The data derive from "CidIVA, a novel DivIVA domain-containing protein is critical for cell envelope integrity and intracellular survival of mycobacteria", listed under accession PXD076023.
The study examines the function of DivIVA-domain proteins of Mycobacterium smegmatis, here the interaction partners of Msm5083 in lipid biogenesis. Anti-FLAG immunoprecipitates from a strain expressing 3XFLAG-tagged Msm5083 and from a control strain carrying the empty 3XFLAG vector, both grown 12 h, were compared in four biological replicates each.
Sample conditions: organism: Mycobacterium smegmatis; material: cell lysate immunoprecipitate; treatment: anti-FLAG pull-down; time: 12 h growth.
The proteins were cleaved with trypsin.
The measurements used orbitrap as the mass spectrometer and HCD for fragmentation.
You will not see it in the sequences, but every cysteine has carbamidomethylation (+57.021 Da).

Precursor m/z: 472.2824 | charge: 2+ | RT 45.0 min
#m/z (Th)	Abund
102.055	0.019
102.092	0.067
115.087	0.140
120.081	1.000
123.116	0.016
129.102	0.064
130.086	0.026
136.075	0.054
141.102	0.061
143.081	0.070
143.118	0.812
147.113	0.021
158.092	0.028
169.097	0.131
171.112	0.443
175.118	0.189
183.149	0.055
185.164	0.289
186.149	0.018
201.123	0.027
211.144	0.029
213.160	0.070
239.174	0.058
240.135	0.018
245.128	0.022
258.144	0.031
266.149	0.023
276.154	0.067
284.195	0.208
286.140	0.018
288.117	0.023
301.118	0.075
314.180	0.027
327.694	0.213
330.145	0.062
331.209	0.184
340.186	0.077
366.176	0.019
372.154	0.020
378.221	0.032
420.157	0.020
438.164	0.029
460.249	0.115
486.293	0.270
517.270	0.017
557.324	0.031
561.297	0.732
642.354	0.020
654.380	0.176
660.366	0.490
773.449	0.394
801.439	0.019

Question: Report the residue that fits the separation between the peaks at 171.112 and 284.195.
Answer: The separation is 113.083, consistent with leucine or isoleucine (L/I) at residue mass 113.084.

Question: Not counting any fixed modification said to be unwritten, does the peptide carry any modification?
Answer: Nope.

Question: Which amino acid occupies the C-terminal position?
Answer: R (arginine).

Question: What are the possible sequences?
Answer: GILVTEGVR - very strong, 99%

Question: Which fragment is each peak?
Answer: y1 (175.118), y3 (331.209), y4 (460.249), y5 (561.297), y6 (660.366), y7 (773.449), b2 (171.112), b3 (284.195), y1-NH3 (158.092), y3-NH3 (314.180), y6-H2O (642.354), y7-H2O^2 (378.221), a2 (143.118), internal LV-CO (185.164), internal VT (201.123), internal LV (213.160), internal EGV (286.140), internal TEG (288.117), E immonium (102.055)